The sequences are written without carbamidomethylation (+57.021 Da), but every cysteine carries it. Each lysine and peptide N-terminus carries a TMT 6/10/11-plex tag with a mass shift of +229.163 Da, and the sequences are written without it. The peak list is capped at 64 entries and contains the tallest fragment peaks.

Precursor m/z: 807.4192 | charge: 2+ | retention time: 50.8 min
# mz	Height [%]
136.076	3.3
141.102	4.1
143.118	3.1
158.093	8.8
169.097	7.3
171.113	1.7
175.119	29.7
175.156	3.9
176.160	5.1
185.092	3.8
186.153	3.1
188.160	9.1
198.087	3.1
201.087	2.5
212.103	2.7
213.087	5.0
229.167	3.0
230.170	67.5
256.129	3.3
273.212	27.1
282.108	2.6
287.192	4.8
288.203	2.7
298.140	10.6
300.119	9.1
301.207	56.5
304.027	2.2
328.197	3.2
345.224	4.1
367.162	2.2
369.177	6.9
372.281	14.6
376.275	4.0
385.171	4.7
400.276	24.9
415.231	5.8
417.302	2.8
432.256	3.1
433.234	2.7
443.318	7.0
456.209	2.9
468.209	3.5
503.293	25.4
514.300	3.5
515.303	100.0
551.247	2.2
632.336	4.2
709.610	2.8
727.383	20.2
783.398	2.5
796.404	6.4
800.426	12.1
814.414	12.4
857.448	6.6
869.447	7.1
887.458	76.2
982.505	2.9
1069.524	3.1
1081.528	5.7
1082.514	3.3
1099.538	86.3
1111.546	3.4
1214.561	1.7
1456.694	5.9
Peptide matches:
#1 AVDPDSPAEASGLR [secure]
Formula: C65[13C]4H113N18[15N]O25 | Calculated monoisotopic mass: 1612.8260 Da | Precursor error: -1.3 ppm | Intensity explained: 89% | Cleavages seen: 11 of 13 | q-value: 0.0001 | Protein: Na(+)/H(+) exchange regulatory cofactor NHE-RF1 (Nherf1, P70441) | Location: 176-189 | Species: Mus musculus | Measured neutral mass: 1612.824 Da | Order not fixed by the main ion series: P4-D5, P7-A8
Ion assignments: 515.303 -> b3, 1099.538 -> y11, 887.458 -> y9, 230.170 -> intact tag, 301.207 -> b1, 175.119 -> y1, 273.212 -> a1, 503.293 -> y5, 400.276 -> b2, 727.383 -> b5, 372.281 -> a2, 814.414 -> b6, 800.426 -> y8, 298.140 -> PAE internal, 300.119 -> PDS internal, 158.093 -> y1-NH3, 169.097 -> PA internal, 869.447 -> y9-H2O, 369.177 -> PAEA internal, 796.404 -> b6-H2O, 415.231 -> y4-NH3, 1081.528 -> y11-H2O, 213.087 -> DP internal, 385.171 -> SPAE internal, 632.336 -> y6, 345.224 -> y3, 141.102 -> PA-CO internal, 185.092 -> SP internal, 468.209 -> PDSPA internal, 1111.546 -> b9, 1082.514 -> y11-NH3, 256.129 -> SPA internal, 328.197 -> y3-NH3, 143.118 -> GL-CO internal, 432.256 -> y4, 456.209 -> PAEAS internal, 982.505 -> b8, 288.203 -> y2, 282.108 -> PDS-H2O internal, 201.087 -> AE internal, 783.398 -> y8-NH3, 1214.561 -> y12, 171.113 -> GL internal

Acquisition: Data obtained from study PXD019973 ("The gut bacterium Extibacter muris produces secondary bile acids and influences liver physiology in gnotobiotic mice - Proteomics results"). Sample species: Mus musculus. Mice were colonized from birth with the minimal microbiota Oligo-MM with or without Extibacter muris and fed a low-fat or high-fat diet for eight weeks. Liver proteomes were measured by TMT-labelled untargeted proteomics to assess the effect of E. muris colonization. Experimental condition: material: liver. The protease here was trypsin. Data were collected on Q Exactive HF.